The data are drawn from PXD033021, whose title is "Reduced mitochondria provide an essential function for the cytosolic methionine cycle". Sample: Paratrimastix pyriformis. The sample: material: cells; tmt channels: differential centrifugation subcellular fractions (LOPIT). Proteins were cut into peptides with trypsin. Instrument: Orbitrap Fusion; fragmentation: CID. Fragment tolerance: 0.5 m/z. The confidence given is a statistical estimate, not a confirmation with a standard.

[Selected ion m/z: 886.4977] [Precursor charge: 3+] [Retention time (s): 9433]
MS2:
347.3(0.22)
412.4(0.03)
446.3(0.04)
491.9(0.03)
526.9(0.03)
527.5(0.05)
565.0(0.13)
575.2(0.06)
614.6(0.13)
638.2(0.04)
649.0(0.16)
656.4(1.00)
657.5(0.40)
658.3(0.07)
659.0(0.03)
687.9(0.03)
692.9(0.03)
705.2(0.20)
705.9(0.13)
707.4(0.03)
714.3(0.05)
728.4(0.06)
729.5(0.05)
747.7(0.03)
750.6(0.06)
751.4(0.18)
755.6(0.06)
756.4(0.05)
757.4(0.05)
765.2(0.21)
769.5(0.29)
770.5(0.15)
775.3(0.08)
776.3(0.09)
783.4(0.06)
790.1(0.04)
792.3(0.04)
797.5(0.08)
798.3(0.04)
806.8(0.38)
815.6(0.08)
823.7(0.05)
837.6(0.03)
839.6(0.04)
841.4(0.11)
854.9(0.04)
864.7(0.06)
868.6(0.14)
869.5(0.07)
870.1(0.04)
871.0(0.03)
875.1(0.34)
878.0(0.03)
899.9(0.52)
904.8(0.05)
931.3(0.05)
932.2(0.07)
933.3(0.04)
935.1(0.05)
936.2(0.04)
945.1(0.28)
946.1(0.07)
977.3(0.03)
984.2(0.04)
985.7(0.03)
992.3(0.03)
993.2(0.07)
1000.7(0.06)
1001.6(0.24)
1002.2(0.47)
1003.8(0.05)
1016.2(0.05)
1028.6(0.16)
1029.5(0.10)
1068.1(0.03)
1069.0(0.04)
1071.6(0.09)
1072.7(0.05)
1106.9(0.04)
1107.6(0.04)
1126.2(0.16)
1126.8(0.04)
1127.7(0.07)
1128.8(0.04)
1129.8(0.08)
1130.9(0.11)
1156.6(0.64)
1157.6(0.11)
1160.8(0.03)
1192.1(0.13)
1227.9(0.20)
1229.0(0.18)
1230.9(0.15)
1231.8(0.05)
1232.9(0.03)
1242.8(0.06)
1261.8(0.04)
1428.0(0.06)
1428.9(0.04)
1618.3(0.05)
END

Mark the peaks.
347.3 is y3, 446.3 is y4, 565.0 is b9²⁺, 614.6 is b10²⁺, 649.0 is b11-H2O²⁺, 656.4 is y6, 657.5 is y6+i, 751.4 is y7-H2O, 765.2 is b13²⁺, 769.5 is y7, 770.5 is y7+i, 806.8 is b14-H2O²⁺, 815.6 is b14²⁺, 868.6 is y8, 869.5 is y8+i, 945.1 is b16²⁺, 1000.7 is b7, 1001.6 is b17²⁺, 1028.6 is y9, 1029.5 is y9+i, 1071.6 is b8, 1072.7 is b8+i, 1129.8 is y10, 1156.6 is b20²⁺, 1192.1 is b21²⁺, 1227.9 is b10, 1229.0 is b10+i, 1230.9 is y11, 1231.8 is y11+i, 1428.0 is b12, 1428.9 is b12+i

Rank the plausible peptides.
(tmt)-LELNEATAGVSITTC(cam)VLPLVATR
Posterior probability: 99%

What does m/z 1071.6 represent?
The peak at m/z 1071.6 is assigned to b8, which represents the first 8 residues (LELNEATA), charge 1+.

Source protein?
Short chain dehydrogenase (PAPYR_5046, A0ABQ8UIF2), residues 202 to 224.

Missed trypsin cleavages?
No, none.